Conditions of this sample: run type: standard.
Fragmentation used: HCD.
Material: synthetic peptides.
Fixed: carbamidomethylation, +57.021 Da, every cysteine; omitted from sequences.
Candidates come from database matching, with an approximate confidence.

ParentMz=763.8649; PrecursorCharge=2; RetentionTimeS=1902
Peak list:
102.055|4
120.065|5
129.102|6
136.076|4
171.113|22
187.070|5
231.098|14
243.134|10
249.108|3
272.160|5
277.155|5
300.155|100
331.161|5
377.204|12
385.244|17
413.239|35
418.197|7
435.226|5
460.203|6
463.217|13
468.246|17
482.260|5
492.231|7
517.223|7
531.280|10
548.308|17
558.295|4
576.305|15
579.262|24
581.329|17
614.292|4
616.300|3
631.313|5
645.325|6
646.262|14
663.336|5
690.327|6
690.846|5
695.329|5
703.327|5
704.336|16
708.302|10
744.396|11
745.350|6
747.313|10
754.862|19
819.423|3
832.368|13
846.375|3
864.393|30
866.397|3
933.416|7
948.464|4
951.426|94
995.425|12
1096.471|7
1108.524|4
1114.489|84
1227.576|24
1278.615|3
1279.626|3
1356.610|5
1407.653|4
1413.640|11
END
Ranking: {"LGELYSVGESDKET": "99%"}
Modifications: none
Calculated mass: 1525.7148 Da
Precursor mass error: +0.3 ppm
Explained intensity: 83%
Precursor neutral mass: 1525.715 Da
Residues the ladder does not order: V7-G8
Identified fragments: 120.07 (y1) | 249.11 (y2) | 377.20 (y3) | 492.23 (y4) | 579.26 (y5) | 708.30 (y6) | 864.39 (y8) | 951.43 (y9) | 1114.49 (y10) | 1227.58 (y11) | 614.29 (y11 2+) | 1356.61 (y12) | 1413.64 (y13) | 171.11 (b2) | 300.16 (b3) | 413.24 (b4) | 576.31 (b5) | 663.34 (b6) | 819.42 (b8) | 948.46 (b9) | 1278.62 (b12) | 1407.65 (b13) | 704.34 (b13 2+) | 102.06 (y1-H2O) | 231.10 (y2-H2O) | 747.31 (y7-H2O) | 846.38 (y8-H2O) | 933.42 (y9-H2O) | 1096.47 (y10-H2O) | 558.30 (b5-H2O) | 645.33 (b6-H2O) | 744.40 (b7-H2O) | 695.33 (b13-H2O 2+) | 272.16 (a3) | 385.24 (a4) | 548.31 (a5) | 754.86 (precursor-H2O 2+) | 187.07 (internal GE) | 243.13 (internal EL) | 277.16 (internal LY) | 331.16 (internal SDK) | 460.20 (internal ESDK) | 463.22 (internal GELY) | 136.08 (Imm-Y) | 1279.63 (b12 isotope)